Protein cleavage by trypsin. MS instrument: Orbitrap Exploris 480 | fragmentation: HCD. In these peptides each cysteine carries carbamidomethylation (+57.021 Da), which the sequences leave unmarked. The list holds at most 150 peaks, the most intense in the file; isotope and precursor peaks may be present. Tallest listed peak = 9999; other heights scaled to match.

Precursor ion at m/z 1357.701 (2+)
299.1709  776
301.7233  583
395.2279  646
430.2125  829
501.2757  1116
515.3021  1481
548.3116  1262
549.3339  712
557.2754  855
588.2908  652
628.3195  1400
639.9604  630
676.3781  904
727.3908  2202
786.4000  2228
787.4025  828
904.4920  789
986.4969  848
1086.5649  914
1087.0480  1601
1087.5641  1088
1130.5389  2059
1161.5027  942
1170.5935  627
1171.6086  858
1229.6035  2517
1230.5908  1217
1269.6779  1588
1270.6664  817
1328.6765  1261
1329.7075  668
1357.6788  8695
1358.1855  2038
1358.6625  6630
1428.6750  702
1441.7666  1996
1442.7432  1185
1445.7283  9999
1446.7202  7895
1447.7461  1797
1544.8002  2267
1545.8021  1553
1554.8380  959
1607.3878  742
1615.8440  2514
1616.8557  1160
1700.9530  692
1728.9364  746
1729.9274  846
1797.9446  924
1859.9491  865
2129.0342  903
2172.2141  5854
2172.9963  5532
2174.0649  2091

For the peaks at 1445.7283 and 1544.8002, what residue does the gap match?
The gap amounts to 99.0719; the matching residue is valine (V) at residue mass 99.0684.

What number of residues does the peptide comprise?
Number of residues: 25.

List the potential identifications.
LMQGLPSGAMLAVPLSEDEVQPYLR (secure)

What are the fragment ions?
548.3116 is y4, 676.3781 is y5, 904.4920 is y7, 1445.7283 is y12, 1544.8002 is y13, 1615.8440 is y14, 1728.9364 is y15, 1859.9491 is y16, 1086.5649 is y20 2+, 1171.6086 is y22 2+, 430.2125 is b4, 727.3908 is b7, 986.4969 is b10, 1170.5935 is b12, 1269.6779 is b13, 1130.5389 is y9-H2O, 1428.6750 is y12-NH3, 299.1709 is int. QGL, 557.2754 is int. PSGAML, 1446.7202 is y12 iso1, 1545.8021 is y13 iso1, 1616.8557 is y14 iso1, 1729.9274 is y15 iso1

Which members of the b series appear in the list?
b4, b7, b10, b12 and b13.

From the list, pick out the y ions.
y4, y5, y7, y12, y13, y14, y15, y16, y20 and y22.